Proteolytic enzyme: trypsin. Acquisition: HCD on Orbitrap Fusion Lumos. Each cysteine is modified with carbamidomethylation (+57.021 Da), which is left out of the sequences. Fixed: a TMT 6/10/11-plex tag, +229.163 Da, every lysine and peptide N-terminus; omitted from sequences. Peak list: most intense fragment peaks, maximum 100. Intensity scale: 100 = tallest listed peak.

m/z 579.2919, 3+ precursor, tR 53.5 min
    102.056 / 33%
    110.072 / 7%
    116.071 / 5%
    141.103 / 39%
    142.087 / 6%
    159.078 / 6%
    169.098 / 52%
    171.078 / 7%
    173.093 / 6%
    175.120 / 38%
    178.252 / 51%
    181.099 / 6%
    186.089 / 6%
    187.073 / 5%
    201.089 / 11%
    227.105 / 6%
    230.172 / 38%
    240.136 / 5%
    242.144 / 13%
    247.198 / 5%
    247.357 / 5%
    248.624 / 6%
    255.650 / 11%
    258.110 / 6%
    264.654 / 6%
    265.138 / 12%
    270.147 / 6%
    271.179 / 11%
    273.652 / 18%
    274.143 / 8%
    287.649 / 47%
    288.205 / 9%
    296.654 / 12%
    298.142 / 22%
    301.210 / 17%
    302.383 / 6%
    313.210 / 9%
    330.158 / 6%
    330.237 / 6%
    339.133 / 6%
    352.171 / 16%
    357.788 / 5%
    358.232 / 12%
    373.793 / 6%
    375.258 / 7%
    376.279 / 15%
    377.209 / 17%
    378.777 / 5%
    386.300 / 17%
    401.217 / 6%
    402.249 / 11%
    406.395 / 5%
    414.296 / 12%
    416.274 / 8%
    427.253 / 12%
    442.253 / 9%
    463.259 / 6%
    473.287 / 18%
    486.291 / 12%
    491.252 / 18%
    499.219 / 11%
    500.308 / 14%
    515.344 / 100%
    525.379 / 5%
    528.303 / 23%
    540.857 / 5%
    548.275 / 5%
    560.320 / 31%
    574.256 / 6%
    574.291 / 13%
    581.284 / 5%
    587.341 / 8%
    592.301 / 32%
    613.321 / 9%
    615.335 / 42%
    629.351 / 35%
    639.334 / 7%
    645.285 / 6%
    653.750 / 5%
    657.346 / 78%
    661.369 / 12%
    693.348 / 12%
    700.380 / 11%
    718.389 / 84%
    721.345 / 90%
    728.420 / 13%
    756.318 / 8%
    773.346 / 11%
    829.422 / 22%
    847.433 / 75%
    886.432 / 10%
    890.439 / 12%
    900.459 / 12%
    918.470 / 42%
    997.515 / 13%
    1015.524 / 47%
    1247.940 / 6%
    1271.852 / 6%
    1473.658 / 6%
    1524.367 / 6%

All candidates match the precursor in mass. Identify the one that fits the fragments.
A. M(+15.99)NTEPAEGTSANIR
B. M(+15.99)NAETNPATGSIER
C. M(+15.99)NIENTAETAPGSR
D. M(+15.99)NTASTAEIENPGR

Result: A, M(+15.99)NTEPAEGTSANIR. The b and y ion matches total 14 for A, 3 for B, 4 for C and 4 for D.

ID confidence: near certain, 99%
Assignments: b4 = 721.345 | y7 = 718.389 | b4-CH4SO = 657.346 | y8 = 847.433 | y10 = 1015.524 | y9 = 918.470 | intact tag = 230.172 | y1 = 175.120 | imm. E = 102.056 | b3 = 592.301 | y5 = 560.320 | b3-CH4SO = 528.303 | y8-H2O = 829.422 | int(EPA) = 298.142 | y4 = 473.287 | b2 = 491.252 | b1 = 377.209 | b3-H2O = 574.291 | y10-H2O = 997.515 | y6 = 661.369 | a4 = 693.348 | y9-H2O = 900.459 | b2-CH4SO = 427.253 | y2-NH3 = 271.179 | y7-H2O = 700.380 | y3 = 402.249 | y2 = 288.205 | a2 = 463.259 | int(AEG) = 258.110